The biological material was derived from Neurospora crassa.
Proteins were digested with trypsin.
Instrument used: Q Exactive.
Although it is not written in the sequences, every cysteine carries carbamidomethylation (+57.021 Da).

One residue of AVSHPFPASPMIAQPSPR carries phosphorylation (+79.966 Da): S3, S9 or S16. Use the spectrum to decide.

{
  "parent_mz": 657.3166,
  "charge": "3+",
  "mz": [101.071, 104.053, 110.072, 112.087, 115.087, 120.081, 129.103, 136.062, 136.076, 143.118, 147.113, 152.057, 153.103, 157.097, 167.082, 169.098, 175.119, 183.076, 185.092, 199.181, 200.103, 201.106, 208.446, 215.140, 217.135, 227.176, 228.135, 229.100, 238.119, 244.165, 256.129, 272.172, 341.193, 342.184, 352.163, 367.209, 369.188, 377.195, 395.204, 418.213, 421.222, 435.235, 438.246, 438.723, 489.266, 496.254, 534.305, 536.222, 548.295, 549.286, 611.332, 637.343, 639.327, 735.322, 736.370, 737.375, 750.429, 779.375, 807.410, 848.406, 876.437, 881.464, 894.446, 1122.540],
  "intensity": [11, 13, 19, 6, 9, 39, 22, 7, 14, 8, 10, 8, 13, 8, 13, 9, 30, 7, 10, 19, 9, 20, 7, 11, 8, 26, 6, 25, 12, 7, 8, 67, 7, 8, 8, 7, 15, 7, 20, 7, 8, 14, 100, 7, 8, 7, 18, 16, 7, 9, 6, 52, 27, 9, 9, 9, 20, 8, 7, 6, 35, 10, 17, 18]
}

The site is S16, and the peptide is written AVSHPFPASPMIAQPS(+79.97)PR. Ion evidence (y4 at 536.222, b9 at 894.446 and b11 at 1122.540) fits S16, not S9. Checked against b6 at 639.327, b9 at 894.446 and b11 at 1122.540: S16 fits, no fit for S3.

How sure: high
Marked peaks:
- imm(Q), 101.071
- imm(M), 104.053
- imm(H), 110.072
- imm(R-NH3), 112.087
- imm(F), 120.081
- a2, 143.118
- b2-H2O, 153.103
- internal SP-CO, 157.097
- internal SP-H2O, 167.082
- internal PA, 169.098
- y1, 175.119
- internal SP, 185.092
- internal AQ, 200.103
- internal PM-CO, 201.106
- internal PM, 229.100
- internal PAS-H2O, 238.119
- internal PAS, 256.129
- y2, 272.172
- y3-H3PO4, 341.193
- internal PFP, 342.184
- a4, 367.209
- b4-H2O, 377.195
- b4, 395.204
- internal VSHP, 421.222
- y4-H3PO4, 438.246
- b9-H2O++, 438.723
- b10++, 496.254
- y4, 536.222
- a6, 611.332
- y6-H3PO4, 637.343
- b6, 639.327
- y6, 735.322
- b7, 736.370
- y7-H3PO4, 750.429
- y14-H2O++, 779.375
- b8, 807.410
- y7, 848.406
- b9-H2O, 876.437
- y8-H3PO4, 881.464
- b9, 894.446
- b11, 1122.540